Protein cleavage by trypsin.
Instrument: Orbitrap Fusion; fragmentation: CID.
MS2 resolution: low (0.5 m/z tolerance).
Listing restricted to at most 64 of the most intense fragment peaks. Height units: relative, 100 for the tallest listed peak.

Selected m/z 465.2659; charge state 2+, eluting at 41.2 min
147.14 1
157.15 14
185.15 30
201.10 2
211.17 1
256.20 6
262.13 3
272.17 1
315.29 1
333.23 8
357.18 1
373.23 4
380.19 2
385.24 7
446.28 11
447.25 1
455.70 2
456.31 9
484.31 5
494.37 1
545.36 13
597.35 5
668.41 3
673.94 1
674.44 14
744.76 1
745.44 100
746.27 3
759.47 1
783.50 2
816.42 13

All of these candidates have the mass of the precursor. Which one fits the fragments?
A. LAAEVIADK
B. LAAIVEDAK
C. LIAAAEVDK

Answer: A
How many b and y ions match? 16 for A, 10 for B and 5 for C.

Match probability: 0.99
Ion assignments: 147.14 (y1) | 157.15 (a2) | 185.15 (b2) | 256.20 (b3) | 262.13 (y2) | 333.23 (y3) | 373.23 (y7++) | 385.24 (b4) | 446.28 (y4) | 447.25 (y4 M+1) | 484.31 (b5) | 545.36 (y5) | 597.35 (b6) | 668.41 (b7) | 674.44 (y6) | 745.44 (y7) | 746.27 (y7 M+1) | 783.50 (b8) | 816.42 (y8)